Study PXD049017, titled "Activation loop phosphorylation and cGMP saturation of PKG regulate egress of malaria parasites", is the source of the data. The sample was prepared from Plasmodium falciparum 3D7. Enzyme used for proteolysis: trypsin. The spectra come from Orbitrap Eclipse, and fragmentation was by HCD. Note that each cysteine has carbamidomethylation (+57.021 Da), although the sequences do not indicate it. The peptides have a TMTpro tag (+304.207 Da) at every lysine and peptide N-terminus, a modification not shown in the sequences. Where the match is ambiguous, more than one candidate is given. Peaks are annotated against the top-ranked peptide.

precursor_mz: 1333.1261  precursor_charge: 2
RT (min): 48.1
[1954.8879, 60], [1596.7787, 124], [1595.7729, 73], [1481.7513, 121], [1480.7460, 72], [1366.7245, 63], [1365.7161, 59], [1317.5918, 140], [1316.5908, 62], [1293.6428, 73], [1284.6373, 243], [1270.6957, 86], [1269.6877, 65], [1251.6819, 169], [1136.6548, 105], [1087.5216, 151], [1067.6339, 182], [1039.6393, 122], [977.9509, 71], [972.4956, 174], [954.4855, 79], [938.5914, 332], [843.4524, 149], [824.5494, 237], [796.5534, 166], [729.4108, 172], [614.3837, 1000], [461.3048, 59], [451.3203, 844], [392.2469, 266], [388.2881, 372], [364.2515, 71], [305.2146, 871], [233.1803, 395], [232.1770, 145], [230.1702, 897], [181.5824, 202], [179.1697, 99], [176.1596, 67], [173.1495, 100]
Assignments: 305.21 [tag ion] | 364.25 [a1] | 392.25 [b1] | 451.32 [y1] | 614.38 [y2] | 729.41 [y3] | 796.55 [a2] | 824.55 [b2] | 843.45 [y4] | 938.59 [b3] | 954.49 [y5-H2O] | 972.50 [y5] | 1039.64 [a4] | 1067.63 [b4] | 1087.52 [y6] | 1136.65 [b5-H3PO4] | 1251.68 [b6-H3PO4] | 1316.59 [y8] | 1365.72 [b7-H3PO4] | 1366.72 [b7-H3PO4 iso1] | 1480.75 [b8-H3PO4] | 1481.75 [b8-H3PO4 iso1] | 1595.77 [b9-H3PO4] | 1596.78 [b9-H3PO4 iso1]
Peptide: SKNES[+79.9663]DNDDENDYK
Confidence: 0.99
Next best: none found
Chemical formula: C89[13C]21H173N22[15N]6O45P; Monoisotopic mass: 2664.2374 Da; Mass error: +0.1 ppm; Intensity explained: 65%; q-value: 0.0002; Organism: Plasmodium falciparum; Precursor neutral mass: 2664.238 Da